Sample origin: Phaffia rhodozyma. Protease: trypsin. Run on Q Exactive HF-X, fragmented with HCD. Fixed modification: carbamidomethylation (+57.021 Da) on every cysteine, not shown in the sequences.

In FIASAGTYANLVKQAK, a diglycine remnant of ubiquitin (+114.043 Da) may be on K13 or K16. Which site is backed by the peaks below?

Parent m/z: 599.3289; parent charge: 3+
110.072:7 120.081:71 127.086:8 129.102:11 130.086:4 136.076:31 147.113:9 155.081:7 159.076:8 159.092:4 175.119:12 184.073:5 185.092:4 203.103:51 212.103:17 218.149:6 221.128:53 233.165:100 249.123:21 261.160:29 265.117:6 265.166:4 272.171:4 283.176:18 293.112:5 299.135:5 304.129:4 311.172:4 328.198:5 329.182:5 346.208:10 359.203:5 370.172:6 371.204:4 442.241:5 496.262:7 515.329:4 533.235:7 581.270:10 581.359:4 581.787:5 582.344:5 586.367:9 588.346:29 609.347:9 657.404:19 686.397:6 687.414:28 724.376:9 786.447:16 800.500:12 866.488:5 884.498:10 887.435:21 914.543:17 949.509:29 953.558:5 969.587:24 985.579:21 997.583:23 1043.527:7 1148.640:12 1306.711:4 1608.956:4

It is K13, and not K16, that fits y1+ at 147.113, y2+ at 218.149 and y3+ at 346.208. Site = K13; peptide = FIASAGTYANLVK(gg)QAK.

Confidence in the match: 0.99
Peak assignments: [(147.113, "y1+"), (218.149, "y2+"), (346.208, "y3+"), (588.346, "y4+"), (687.414, "y5+"), (800.500, "y6+"), (914.543, "y7+"), (985.579, "y8+"), (1148.640, "y9+"), (1306.711, "y11+"), (261.160, "b2+"), (129.102, "y1-H2O+"), (130.086, "y1-NH3+"), (328.198, "y3-H2O+"), (329.182, "y3-NH3+"), (724.376, "y13-NH3++"), (233.165, "a2+"), (159.076, "int. AS"), (265.117, "int. TY"), (371.204, "int. K(gg)Q"), (442.241, "int. K(gg)QA"), (120.081, "imm F"), (136.076, "imm Y")]